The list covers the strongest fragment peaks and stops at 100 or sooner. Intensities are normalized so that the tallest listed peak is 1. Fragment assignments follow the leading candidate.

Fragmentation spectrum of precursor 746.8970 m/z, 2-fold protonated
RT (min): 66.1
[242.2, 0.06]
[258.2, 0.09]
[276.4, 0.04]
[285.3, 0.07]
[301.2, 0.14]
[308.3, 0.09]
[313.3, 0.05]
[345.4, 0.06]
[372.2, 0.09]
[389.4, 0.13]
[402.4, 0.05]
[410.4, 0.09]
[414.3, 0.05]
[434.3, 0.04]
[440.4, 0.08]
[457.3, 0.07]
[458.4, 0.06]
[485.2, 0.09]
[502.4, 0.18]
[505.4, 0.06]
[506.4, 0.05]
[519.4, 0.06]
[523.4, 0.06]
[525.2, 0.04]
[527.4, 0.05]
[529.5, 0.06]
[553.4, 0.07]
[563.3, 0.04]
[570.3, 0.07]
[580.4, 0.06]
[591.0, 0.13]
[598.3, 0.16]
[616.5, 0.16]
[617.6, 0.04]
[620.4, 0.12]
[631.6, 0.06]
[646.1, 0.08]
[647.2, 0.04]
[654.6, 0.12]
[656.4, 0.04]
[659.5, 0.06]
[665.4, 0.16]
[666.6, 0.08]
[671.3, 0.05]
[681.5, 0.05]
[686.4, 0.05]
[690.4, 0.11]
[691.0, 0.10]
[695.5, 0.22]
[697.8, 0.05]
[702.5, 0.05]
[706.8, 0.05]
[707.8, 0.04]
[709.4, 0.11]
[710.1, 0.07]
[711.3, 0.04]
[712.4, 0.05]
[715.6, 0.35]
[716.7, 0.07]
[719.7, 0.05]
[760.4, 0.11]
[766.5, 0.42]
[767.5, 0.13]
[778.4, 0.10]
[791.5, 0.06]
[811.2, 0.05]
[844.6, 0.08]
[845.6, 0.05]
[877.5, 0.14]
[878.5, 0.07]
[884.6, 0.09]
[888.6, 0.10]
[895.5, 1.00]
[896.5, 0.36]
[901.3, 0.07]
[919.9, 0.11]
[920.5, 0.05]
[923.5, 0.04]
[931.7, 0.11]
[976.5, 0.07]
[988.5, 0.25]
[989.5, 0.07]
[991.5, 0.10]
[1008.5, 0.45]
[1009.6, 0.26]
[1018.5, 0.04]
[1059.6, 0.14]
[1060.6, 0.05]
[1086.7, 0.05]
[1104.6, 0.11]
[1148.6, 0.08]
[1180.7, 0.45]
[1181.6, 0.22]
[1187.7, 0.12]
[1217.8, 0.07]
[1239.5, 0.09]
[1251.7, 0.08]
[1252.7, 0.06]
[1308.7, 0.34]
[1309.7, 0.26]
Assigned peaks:
895.5 y7
1180.7 y9
1008.5 y8
766.5 y6
896.5 y7 M+1
1308.7 y11
1009.6 y8 M+1
1309.7 y11 M+1
1181.6 y9 M+1
502.4 y4
665.4 y5
598.3 b6
389.4 y3
591.0 y9^2
767.5 y6 M+1
1104.6 b10
709.4 b7-18
690.4 y12^2
991.5 b9
372.2 y3-17
485.2 b5
258.2 y2-18
666.6 y5 M+1
1251.7 y10
1217.8 b11
457.3 a5
285.3 a4
570.3 a6
1252.7 y10 M+1
242.2 b3
580.4 b6-18
313.3 b4
1086.7 b10-18
Sequence: LAGAD[Carbamidomethyl]IETYLLEK
Estimated confidence: 0.90
PTMs: carbamidomethylation on D5
Formula: C67H109N15O23
Theoretical neutral mass: 1491.7821 Da
Explained intensity: 53%
Bond coverage: 11 of 12
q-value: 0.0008
Order not fixed by the main ion series: E12-K13

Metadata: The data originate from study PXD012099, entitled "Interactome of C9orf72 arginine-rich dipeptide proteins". Sample source (organism): Drosophila melanogaster. The sample: material: brain (adult neurons); genotype: elavGS-driven polyPR (90-100 repeats) with GSTAP tag; treatment: bait: polyPR; extract: tandem affinity purification (GSTAP). The protein sample was treated with trypsin for digestion. Acquisition details: instrument LTQ Orbitrap Velos, fragmentation CID. MS2 resolution: low (0.5 m/z tolerance).